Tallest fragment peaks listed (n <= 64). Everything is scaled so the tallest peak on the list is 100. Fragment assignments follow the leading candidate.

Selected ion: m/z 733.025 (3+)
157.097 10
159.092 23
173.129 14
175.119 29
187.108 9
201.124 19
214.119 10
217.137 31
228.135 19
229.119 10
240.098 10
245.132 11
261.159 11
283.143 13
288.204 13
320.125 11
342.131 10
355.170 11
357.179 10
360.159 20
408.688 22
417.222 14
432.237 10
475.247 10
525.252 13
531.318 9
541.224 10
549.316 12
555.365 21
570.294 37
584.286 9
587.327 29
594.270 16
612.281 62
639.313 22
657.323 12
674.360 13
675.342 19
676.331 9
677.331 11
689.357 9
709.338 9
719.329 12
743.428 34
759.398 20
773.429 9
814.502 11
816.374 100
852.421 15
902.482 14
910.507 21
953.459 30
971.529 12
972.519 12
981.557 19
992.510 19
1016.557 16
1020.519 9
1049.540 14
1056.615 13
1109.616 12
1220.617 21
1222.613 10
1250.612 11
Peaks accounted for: 475.247 (y4); 719.329 (y6 +ED); 360.159 (y6^2); 816.374 (y7 +P); 408.688 (y7^2); 639.313 (y17^3); 612.281 (b6); 709.338 (b7 +P); 953.459 (b9 +PF); 594.270 (b6-18); 1250.612 (b12-18); 157.097 (a2); 584.286 (a6); 342.131 (int PED); 525.252 (int PPC[Carbamidomethyl]GI); 541.224 (int PEDAQ); 570.294 (int PPFLD); 657.323 (int PPFLDS)
Likeliest peptide: SPPC[Carbamidomethyl]GIPPFLDSLPEDAQEK
Match confidence: 90%
Modifications: carbamidomethylation on C4
Elemental formula: C97H149N23O33S
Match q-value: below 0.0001
Probably co-isolated: FGDFKPGQTMLDIGVGIGGGAR, 3+, precursor 731.71. Ions: 175.119 (y1); 320.125 (b3); 417.222 (y5); 587.327 (y7); 971.529 (y11)

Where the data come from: Protein digestion was performed with trypsin. Method used for fragmentation: HCD.